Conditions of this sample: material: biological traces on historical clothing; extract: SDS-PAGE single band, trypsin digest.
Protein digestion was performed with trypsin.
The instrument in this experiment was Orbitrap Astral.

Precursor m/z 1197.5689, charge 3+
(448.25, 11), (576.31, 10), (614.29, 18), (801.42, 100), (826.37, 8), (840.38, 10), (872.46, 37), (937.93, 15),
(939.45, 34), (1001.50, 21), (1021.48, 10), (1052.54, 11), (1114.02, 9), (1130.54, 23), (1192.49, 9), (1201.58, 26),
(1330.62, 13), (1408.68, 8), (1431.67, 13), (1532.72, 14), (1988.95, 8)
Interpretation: LRDDNPEVLNNQSSYEIATTEAEEAPQQTATR [confident, 99%]
Modifications: none | Molecular formula: C148H236N44O60 | Error: +2.2 ppm | Explained intensity: 92% | Bonds covered: 16 of 31 | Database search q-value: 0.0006 | Measured neutral mass: 3589.685 Da | Residues the ladder does not order: L1-N5, P6-E7, N10-Q12, S13-E16, I17-A18, P26-Q27, T29-R32
Peak identities:
(448.25, 11) y4, (576.31, 10) y5, (614.29, 18) b5, (801.42, 100) y7, (826.37, 8) ?, (840.38, 10) b7, (872.46, 37) y8, (937.93, 15) b16^2+,
(939.45, 34) b8, (1001.50, 21) y9, (1021.48, 10) b18-17^2+, (1052.54, 11) b9, (1114.02, 9) ?, (1130.54, 23) y10, (1192.49, 9) ?, (1201.58, 26) y11,
(1330.62, 13) y12, (1408.68, 8) b12, (1431.67, 13) y13, (1532.72, 14) y14, (1988.95, 8) ?